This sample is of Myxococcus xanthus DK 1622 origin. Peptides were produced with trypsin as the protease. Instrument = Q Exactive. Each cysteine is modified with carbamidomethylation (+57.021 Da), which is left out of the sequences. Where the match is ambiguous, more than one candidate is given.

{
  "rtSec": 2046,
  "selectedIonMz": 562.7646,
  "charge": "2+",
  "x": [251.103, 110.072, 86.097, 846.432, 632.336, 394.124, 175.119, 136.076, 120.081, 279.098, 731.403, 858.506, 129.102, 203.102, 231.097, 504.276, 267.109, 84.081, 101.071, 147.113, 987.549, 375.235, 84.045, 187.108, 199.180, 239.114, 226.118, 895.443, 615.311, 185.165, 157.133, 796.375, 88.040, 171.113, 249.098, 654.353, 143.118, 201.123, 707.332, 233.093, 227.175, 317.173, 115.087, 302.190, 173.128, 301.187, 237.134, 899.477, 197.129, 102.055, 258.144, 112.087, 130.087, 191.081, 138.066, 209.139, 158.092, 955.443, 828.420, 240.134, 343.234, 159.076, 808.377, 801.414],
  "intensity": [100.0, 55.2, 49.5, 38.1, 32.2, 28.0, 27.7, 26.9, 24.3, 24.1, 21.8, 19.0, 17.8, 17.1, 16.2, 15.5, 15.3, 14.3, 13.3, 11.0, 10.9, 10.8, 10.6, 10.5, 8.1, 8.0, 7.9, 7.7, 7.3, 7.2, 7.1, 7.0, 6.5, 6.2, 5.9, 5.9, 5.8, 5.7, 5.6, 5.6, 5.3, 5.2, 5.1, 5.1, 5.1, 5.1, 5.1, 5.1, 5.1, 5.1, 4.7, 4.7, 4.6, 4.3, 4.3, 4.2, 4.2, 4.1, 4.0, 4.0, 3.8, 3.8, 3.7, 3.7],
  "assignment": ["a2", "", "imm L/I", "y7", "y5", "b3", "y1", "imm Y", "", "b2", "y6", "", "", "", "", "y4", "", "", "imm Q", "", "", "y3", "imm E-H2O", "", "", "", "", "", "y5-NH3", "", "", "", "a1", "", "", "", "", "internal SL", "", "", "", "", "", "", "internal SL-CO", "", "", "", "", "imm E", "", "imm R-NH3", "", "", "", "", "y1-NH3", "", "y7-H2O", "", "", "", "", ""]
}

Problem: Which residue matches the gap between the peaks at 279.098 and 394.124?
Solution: Peak-to-peak difference 115.026; matches aspartate (D), residue mass 115.027.

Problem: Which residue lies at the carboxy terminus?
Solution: R = arginine.

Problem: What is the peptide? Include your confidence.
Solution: DYDVQESLR
Posterior probability: 99%

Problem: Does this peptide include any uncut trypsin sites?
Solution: No site was missed.

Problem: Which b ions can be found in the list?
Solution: b2 and b3.

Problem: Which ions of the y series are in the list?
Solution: y1, y3, y4, y5, y6 and y7.